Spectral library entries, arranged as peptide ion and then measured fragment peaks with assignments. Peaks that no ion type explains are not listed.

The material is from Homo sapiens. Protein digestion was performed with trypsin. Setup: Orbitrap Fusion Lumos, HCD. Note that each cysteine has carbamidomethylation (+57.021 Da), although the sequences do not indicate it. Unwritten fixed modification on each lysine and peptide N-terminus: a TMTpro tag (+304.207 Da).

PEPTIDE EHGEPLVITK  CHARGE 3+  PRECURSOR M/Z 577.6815
1066.58[33] [b7]
974.66[61] [y6]
967.52[59] [b6]
939.52[31] [a6]
877.60[52] [y5]
764.52[253] [y4]
757.38[534] [b4]
729.39[128] [a4]
665.45[553] [y3]
647.44[23] [y3-H2O]
628.34[82] [b3]
571.32[189] [b2]
552.37[657] [y2]
543.32[30] [a2]
533.80[84] [b7++]
487.83[16] [y6++]
484.26[449] [b6++]
475.26[25] [b6-H2O++]
451.32[277] [y1]
434.26[170] [b1]
427.72[1000] [b5++]
418.72[22] [b5-H2O++]
379.19[583] [b4++]
370.19[16] [b4-H2O++]
314.67[193] [b3++]
310.21[106] [int. PLV]
305.21[46] [whole tag]
286.16[135] [b2++]
284.12[76] [int. GEP]
227.10[39] [int. EP]
213.16[16] [int. LV]
211.14[210] [int. PL]
185.16[39] [int. LV-CO]
183.15[259] [int. PL-CO]
110.07[68] [imm H]
Estimated probability: 99%